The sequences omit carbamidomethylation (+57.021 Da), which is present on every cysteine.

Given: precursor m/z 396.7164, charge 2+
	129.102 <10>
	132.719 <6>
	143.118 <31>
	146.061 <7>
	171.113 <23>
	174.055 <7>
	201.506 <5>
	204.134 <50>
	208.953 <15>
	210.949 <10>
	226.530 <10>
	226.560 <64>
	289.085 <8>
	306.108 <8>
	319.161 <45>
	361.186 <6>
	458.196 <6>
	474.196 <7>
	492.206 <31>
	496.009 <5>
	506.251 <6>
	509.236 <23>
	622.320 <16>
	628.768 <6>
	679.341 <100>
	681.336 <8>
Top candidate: LGLW[+3.9949]DGK, good, 90%
PTMs: oxidation to kynurenine on W4; Theoretical neutral mass: 791.4178 Da; Mass error: +0.6 ppm; Share of listed intensity explained: 67%; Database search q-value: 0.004; Protein match: Peptide/nickel transport system substrate-binding protein (SAMN02745226_00706, A0A1M7SBG3)
Fragment annotation: 129.102 y1-H2O; 143.118 a2; 171.113 b2; 204.134 y2; 306.108 int W[+3.9949]D; 319.161 y3; 361.186 int GLW[+3.9949]; 492.206 y4-NH3; 509.236 y4; 622.320 y5; 679.341 y6

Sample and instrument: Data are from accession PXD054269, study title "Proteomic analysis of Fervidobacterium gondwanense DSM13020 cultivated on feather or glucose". Sample species: Fervidobacterium gondwanense DSM 13020. Proteins were cut into peptides with trypsin. The peptides were measured on Orbitrap Exploris 480.